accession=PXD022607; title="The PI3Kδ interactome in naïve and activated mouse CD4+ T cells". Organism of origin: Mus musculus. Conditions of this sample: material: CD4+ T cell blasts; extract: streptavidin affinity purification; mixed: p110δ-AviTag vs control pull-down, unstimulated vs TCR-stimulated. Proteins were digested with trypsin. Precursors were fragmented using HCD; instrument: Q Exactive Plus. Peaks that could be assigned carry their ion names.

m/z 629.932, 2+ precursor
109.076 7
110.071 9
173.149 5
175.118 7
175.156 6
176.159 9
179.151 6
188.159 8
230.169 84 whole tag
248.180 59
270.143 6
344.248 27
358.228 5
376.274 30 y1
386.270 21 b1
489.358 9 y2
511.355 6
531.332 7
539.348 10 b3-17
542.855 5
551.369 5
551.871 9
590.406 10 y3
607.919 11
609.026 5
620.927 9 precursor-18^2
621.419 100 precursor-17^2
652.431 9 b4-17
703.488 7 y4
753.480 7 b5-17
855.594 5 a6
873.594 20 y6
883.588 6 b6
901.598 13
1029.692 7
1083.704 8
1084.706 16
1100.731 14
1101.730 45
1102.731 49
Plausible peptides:
1) [TMT6plex]-RGILTLK[TMT6plex]: 0.99
PTMs: a TMT 6/10/11-plex tag on the N-terminus and a TMT 6/10/11-plex tag on K7; Calculated mass: 1257.8538 Da; Bonds covered: 5 of 6